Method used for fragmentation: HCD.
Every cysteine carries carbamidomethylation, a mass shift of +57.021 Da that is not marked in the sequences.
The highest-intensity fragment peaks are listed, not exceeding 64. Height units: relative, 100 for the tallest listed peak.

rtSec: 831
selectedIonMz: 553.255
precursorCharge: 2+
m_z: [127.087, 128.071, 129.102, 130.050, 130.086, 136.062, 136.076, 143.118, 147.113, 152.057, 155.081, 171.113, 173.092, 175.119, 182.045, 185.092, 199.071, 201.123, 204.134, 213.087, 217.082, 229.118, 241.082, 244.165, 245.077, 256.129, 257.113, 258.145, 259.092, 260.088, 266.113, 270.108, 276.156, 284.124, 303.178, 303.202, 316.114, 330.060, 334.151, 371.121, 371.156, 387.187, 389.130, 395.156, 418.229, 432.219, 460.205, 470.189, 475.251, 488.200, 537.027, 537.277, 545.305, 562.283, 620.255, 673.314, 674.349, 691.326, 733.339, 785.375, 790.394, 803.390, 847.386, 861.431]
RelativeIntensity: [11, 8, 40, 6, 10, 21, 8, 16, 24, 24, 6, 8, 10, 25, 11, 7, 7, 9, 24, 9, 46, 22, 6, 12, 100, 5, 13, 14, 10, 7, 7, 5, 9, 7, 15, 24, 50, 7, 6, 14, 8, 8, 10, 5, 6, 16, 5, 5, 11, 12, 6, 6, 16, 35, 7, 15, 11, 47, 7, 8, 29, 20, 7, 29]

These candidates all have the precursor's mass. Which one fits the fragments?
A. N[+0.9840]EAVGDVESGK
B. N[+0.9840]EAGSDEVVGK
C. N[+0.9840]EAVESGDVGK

Answer C: N[+0.9840]EAVESGDVGK. A count of matched b and y ions gives 7 for A, 7 for B and 11 for C.

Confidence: 99%
Marked peaks: 129.10 = y1-H2O; 130.09 = y1-NH3; 143.12 = internal AV-CO; 147.11 = y1; 171.11 = internal AV; 201.12 = internal VE-CO; 204.13 = y2; 217.08 = a2; 229.12 = internal VE; 245.08 = b2; 260.09 = internal SGD; 303.20 = y3; 316.11 = b3; 387.19 = y8-NH3++; 389.13 = internal ESGD; 418.23 = y4; 475.25 = y5; 562.28 = y6; 673.31 = y7-H2O; 691.33 = y7; 790.39 = y8; 861.43 = y9